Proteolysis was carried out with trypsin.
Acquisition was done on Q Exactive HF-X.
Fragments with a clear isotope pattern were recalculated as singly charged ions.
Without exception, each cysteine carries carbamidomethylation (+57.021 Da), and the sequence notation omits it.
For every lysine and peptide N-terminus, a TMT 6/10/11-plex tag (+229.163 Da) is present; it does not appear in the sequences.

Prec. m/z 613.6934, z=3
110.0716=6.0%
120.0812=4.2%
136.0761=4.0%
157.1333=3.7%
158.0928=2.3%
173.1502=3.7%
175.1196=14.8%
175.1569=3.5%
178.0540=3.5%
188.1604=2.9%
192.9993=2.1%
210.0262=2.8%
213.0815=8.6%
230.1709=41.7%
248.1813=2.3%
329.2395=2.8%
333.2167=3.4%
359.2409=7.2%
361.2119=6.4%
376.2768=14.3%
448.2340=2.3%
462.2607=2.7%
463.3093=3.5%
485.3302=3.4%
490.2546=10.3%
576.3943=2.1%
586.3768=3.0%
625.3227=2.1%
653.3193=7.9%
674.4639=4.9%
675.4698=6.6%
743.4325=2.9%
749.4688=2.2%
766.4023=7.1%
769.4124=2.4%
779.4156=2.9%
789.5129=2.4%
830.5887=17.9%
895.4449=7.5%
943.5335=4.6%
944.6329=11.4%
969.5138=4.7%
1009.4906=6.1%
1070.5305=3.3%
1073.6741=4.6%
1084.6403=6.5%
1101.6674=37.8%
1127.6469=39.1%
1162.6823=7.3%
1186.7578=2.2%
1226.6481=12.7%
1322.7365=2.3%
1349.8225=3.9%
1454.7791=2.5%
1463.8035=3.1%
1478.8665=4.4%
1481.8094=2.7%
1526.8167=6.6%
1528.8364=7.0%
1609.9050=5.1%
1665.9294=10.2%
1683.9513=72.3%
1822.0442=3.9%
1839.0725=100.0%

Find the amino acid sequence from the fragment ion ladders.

For the precursor at m/z 613.6934 in charge state 3+, the neutral mass is 1838.058 Da.

y ladder, read from the C-terminal end, beginning with water plus a proton (19.018):
y1 376.2768: +357.2590 = K(+229.16)
y3 830.5887: +454.3119 = a gap that fits K(+229.16) + P (order open)
y4 944.6329: +114.0442 = N
y5 1073.6741: +129.0412 = E
y6 1186.7578: +113.0837 = L/I
y7 1349.8225: +163.0647 = Y
y8 1478.8665: +129.0440 = E
The gap from the last y ion to the whole peptide (MH+) is 360.20, which corresponds to M with the terminal +229.16

b ions, from the N-terminus, starting at a proton (1.007):
b1 361.2119: +360.2046 = M with the terminal +229.16
b2 490.2546: +129.0427 = E
b3 653.3193: +163.0647 = Y
b4 766.4023: +113.0830 = L/I
b5 895.4449: +129.0426 = E
b6 1009.4906: +114.0457 = N
b8 1463.8035: +454.3129 = a gap that fits K(+229.16) + P (order open)
The gap from the last b ion to the whole peptide (MH+, less water) is 357.25, which corresponds to K(+229.16)

Reading, N- to C-terminus: MEYLEN[454.3129 Da]K (unresolved stretches are given as masses). Each L may be isoleucine.

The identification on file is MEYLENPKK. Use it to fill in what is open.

PK[+229.1629] accounts for the 454.3129 gap (calc. 454.311).
The peptide's calculated mass is 1838.058 Da.

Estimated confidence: 99%
What each peak is:
y1 376.2768
y3 830.5887
y4 944.6329
y5 1073.6741
y6 1186.7578
y7 1349.8225
y8 1478.8665
b1 361.2119
b2 490.2546
b3 653.3193
b4 766.4023
b5 895.4449
b6 1009.4906
b8 1463.8035
a1 333.2167
a2 462.2607
a3 625.3227
prec 1839.0725
imm Y 136.0761
intact tag 230.1709